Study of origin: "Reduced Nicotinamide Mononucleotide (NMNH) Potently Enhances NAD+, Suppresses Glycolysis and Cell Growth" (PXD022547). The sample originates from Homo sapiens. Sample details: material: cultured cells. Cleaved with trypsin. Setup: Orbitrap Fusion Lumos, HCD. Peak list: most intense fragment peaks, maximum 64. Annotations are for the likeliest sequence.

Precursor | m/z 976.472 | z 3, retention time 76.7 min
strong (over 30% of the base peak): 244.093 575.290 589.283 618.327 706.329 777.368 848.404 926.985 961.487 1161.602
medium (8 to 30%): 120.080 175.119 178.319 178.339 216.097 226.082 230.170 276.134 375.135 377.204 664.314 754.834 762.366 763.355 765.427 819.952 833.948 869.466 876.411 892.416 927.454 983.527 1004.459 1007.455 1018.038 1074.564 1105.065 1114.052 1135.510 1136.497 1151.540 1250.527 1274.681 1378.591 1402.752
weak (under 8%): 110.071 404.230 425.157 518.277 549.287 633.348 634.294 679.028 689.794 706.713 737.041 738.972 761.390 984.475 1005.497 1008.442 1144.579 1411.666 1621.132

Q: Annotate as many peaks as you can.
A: y1 +R = 175.119, y3 +TQ = 404.230, y5 +GN = 575.290, y6 +M = 706.329, y7 +A = 777.368, y8 +A = 848.404, y9 +L = 961.487, y10 +L = 1074.564, y11 +S = 1161.602, y12 +L = 1274.681, y13 +Q = 1402.752, b2 +NE = 244.093, b3 +M = 375.135, b7 = 1135.510, b8 +D = 1250.527, b9 +Q = 1378.591, b9²⁺ = 689.794, y11-NH3 = 1144.579, b2-H2O = 226.082, a2 = 216.097, internal QF = 276.134, internal C[Carbamidomethyl]K[TMT6plex]ED = 762.366, Imm-F = 120.080, intact tag = 230.170

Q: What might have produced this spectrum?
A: NEMNC[Carbamidomethyl]K[TMT6plex]EDQFQLSLLAAMGNTQR - 99%

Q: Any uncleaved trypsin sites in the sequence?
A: The count is 1, after K6.

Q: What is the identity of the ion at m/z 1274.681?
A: The annotation at m/z 1274.681 is y12, which stands for the last 12 residues (LSLLAAMGNTQR), charge 1+.

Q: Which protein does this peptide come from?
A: Coatomer subunit beta (COPB1, P53618), residues 680 to 702.

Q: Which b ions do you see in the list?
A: b2, b3, b7, b8 and b9.